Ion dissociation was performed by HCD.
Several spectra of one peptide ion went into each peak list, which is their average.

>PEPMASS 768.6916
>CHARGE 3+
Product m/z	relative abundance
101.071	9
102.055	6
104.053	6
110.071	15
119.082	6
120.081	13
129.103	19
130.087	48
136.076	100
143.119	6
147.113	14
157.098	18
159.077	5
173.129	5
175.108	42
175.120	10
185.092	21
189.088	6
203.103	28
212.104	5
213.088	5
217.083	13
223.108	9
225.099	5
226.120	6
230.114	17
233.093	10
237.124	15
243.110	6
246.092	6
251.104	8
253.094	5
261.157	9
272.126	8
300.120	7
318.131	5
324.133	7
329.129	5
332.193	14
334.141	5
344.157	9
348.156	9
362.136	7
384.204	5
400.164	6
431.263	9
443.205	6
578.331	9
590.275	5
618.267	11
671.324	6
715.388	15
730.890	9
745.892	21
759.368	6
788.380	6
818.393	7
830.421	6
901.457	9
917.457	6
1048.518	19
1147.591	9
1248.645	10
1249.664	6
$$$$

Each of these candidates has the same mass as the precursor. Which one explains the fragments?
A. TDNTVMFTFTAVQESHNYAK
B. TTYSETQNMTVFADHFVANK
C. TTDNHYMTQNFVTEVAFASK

Choice B, TTYSETQNMTVFADHFVANK.

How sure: almost certain
Ions assigned:
imm(Q): 101.071
imm(E): 102.055
imm(M): 104.053
imm(H): 110.071
imm(F): 120.081
y1-H2O: 129.103
y1-NH3: 130.087
imm(Y): 136.076
y1: 147.113
a2: 175.108
b2-H2O: 185.092
internal-SE-CO: 189.088
b2: 203.103
internal-TQ-H2O: 212.104
internal-SE: 217.083
internal-YS-CO: 223.108
internal-DH-CO: 225.099
internal-TQ: 230.114
internal-MT: 233.093
internal-QN: 243.110
internal-NM: 246.092
internal-YS: 251.104
internal-DH: 253.094
y2: 261.157
internal-SET-H2O: 300.120
internal-SET: 318.131
internal-ADH: 324.133
y3: 332.193
internal-FAD: 334.141
internal-TQN: 344.157
b3-H2O: 348.156
internal-HFV: 384.204
internal-DHF: 400.164
y4: 431.263
y5: 578.331
y6: 715.388
y7: 830.421
y8: 901.457
y9: 1048.518
y10: 1147.591
y11: 1248.645
y11 M+1: 1249.664